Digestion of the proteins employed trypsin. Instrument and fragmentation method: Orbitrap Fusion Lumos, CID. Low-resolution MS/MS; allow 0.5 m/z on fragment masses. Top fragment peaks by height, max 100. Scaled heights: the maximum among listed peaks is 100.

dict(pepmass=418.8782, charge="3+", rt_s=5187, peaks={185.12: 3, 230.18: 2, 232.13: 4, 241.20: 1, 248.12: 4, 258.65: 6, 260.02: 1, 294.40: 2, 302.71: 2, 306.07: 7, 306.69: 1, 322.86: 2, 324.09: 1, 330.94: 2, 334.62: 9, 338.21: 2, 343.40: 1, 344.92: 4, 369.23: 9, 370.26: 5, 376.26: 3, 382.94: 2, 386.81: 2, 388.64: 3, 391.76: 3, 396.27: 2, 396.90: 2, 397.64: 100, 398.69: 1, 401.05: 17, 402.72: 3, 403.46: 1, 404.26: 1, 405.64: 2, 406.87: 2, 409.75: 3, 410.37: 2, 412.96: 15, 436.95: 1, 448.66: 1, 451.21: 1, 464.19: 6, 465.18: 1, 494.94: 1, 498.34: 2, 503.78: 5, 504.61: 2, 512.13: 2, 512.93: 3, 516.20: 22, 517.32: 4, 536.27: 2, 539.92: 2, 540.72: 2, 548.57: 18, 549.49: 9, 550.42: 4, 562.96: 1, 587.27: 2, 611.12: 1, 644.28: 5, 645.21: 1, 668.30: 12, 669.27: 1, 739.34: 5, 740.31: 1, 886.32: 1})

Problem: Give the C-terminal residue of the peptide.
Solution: It is arginine (R).

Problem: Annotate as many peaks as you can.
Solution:
y2 232.13
y3 369.23
y3^2 185.12
y4 516.20
y4^2 258.65
y6 644.28
y6^2 322.86
b2 464.19
b4 668.30
b4^2 334.62
b5 739.34
p-H2O^3 412.96
b2+i 465.18
y4+i 517.32
y6+i 645.21
b4+i 669.27
b5+i 740.31

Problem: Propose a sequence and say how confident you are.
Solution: (tmt)-SFM(ox)GAFHGR [0.99]

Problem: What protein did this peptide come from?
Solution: 4-aminobutyrate aminotransferase, mitochondrial (Abat, P50554), residues 212 to 220.

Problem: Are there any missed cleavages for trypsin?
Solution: None present.

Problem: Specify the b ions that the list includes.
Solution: b2, b4 and b5.

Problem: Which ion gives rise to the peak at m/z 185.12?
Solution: m/z 185.12: y3^2, the last 3 residues (HGR), charge 2+.